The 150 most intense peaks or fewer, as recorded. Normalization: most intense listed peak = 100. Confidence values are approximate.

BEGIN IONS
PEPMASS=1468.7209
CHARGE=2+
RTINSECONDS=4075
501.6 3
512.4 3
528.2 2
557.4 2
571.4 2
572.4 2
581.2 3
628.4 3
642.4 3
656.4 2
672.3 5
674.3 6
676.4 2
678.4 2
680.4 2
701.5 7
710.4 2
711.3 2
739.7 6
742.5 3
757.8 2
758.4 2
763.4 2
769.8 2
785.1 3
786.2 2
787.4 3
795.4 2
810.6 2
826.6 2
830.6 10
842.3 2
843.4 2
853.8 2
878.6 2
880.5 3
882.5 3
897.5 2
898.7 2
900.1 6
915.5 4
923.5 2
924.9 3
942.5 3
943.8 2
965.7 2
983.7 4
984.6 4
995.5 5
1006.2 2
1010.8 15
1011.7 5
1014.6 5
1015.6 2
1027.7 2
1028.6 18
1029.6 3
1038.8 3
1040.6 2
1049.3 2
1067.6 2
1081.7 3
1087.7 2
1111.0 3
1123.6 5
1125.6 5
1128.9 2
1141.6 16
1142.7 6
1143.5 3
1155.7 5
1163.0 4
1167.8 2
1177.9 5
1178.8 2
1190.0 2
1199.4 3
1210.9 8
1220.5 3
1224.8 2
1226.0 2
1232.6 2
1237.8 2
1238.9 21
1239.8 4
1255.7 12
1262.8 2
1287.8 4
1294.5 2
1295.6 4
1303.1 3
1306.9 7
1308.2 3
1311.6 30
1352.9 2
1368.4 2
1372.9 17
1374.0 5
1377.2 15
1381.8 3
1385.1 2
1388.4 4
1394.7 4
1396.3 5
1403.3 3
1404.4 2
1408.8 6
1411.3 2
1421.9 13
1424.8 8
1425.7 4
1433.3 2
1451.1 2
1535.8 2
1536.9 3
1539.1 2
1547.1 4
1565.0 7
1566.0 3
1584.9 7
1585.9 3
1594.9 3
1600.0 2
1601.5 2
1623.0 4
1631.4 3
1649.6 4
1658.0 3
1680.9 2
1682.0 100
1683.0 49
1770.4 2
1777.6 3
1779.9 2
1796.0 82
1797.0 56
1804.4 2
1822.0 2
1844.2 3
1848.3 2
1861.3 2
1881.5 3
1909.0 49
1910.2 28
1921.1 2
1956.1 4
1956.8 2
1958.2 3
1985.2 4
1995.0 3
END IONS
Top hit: IQDDGAEWIINPYDEYAIEEAIQLK
Match confidence: 90%
PTMs: none | Calculated monoisotopic mass: 2935.4127 Da | Precursor mass error: +4.9 ppm | Bond coverage: 11 of 24 | Protein match: Electron transfer flavoprotein subunit beta (etfB, P94550) | Protein positions: 24-48
Peak labels: y4+ at 501.6, b5-NH3+ at 512.4, y7+ at 830.6, b8-H2O+ at 897.5, b8+ at 915.5, y9+ at 1014.6, y9+ 13C at 1015.6, b9+ at 1028.6, b9+ 13C at 1029.6, b10+ at 1141.6, b10+ 13C at 1142.7, y10+ at 1177.9, y10+ 13C at 1178.8, b11-NH3+ at 1238.9, b11-NH3+ 13C at 1239.8, b11+ at 1255.7, y11+ at 1306.9, y12+ at 1421.9, y13+ at 1584.9, y13+ 13C at 1585.9, y14+ at 1682.0, y14+ 13C at 1683.0, y15+ at 1796.0, y15+ 13C at 1797.0, y16+ at 1909.0, y16+ 13C at 1910.2

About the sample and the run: Organism of origin: Bacillus subtilis subsp. subtilis str. 168. Experimental condition: strain: 168 trp+; material: cells (intracellular proteins); extract: Lys-C digest; method: LTQ Orbitrap Elite, CID. The data were collected using CID fragmentation. Expect fragment mass errors of up to 0.5 m/z.